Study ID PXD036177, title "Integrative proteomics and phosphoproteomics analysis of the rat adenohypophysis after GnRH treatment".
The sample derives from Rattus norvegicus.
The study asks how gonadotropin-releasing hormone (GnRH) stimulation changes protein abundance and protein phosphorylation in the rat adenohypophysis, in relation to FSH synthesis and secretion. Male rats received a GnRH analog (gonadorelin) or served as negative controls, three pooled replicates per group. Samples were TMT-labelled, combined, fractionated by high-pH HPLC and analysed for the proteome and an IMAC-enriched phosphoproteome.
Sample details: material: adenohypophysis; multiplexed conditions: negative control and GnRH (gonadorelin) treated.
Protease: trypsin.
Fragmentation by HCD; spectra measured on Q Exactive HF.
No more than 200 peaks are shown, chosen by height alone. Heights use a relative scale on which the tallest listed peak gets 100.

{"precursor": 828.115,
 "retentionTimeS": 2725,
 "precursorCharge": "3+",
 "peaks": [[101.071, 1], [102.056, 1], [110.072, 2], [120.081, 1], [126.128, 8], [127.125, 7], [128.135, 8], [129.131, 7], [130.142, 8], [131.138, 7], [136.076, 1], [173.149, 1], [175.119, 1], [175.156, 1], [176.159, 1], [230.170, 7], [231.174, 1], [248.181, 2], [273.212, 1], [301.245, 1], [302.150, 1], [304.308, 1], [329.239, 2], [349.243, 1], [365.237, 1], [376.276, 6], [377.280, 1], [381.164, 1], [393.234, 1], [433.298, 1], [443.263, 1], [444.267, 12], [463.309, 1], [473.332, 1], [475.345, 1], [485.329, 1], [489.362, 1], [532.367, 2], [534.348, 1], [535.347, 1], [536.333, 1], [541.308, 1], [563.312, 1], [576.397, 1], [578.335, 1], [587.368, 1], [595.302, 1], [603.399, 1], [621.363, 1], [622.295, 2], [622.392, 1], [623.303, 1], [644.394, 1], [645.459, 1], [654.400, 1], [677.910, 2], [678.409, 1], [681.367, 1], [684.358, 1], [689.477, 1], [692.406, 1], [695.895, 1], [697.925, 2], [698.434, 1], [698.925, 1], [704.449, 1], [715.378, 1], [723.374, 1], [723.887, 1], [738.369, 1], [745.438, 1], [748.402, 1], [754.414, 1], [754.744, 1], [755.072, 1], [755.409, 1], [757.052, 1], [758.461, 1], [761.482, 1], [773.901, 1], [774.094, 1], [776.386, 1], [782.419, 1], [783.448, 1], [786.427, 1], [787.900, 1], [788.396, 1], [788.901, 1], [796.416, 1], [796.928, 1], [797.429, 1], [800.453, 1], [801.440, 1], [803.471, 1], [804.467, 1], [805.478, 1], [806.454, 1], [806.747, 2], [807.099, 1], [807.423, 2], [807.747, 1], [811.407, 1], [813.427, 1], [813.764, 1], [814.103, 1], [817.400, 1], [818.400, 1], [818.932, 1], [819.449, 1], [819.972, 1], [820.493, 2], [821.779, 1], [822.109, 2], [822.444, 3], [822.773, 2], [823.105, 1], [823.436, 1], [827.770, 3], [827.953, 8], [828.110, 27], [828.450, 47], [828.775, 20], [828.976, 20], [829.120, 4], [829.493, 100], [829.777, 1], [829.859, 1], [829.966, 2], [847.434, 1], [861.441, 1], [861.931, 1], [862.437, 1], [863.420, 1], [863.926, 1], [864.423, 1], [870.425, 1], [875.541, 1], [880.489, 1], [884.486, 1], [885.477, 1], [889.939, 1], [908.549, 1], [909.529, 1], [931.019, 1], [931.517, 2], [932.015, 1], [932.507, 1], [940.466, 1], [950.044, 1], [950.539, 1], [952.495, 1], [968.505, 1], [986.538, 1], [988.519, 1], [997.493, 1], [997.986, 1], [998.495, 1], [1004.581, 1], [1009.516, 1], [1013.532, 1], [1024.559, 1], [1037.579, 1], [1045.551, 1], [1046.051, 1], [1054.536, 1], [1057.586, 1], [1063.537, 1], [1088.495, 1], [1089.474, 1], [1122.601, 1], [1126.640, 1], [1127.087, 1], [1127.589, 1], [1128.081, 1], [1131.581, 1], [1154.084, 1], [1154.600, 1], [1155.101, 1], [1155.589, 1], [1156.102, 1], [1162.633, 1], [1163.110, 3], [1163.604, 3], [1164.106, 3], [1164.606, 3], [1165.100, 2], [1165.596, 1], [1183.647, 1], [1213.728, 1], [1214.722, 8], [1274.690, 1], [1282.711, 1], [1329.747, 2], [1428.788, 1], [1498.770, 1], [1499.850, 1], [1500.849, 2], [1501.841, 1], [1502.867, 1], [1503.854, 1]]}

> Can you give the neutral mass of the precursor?
By the relation M = (m/z − 1.00728) × 3, M is 2481.323 Da.

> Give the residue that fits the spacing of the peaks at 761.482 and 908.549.
Observed difference: 147.067. Matching residue: phenylalanine (F). Residue mass: 147.068.

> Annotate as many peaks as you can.
ion	m/z
y1	376.276
y2	489.362
y3	603.399
y4	704.449
y5	761.482
y6	908.549
y7	1037.579
y8^2+	697.925
y10^2+	880.489
y11^2+	931.019
y12^2+	988.519
y13^2+	1045.551
b1	393.234
b3	622.295
b5	870.425
b6	1088.495
b7^2+	723.374
b8^2+	787.900
b9^2+	861.441
b10^2+	889.939
b11^2+	940.466
b12^2+	997.493
a1	365.237
p-18^3+	822.109
p^3+	828.110
immonium E	102.056
immonium F	120.081
immonium Y	136.076
intact tag	230.170
reporter	126.128
reporter	127.125
reporter	128.135
reporter	129.131
reporter	130.142
reporter	131.138
intact tag isotope	231.174
y1 isotope	377.280
b3 isotope	623.303
b8^2+ isotope	788.396
b8^2+ 2nd isotope	788.901
p-18^3+ isotope	822.444
p-18^3+ 2nd isotope	822.773
p-18^3+ 3rd isotope	823.105
p^3+ isotope	828.450
y11^2+ isotope	931.517
y11^2+ 2nd isotope	932.015
b12^2+ isotope	997.986
b12^2+ 2nd isotope	998.495
y13^2+ isotope	1046.051

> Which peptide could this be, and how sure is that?
(tmt)-YNDTFW(diox)K(tmt)EFGTNIK(tmt) [high]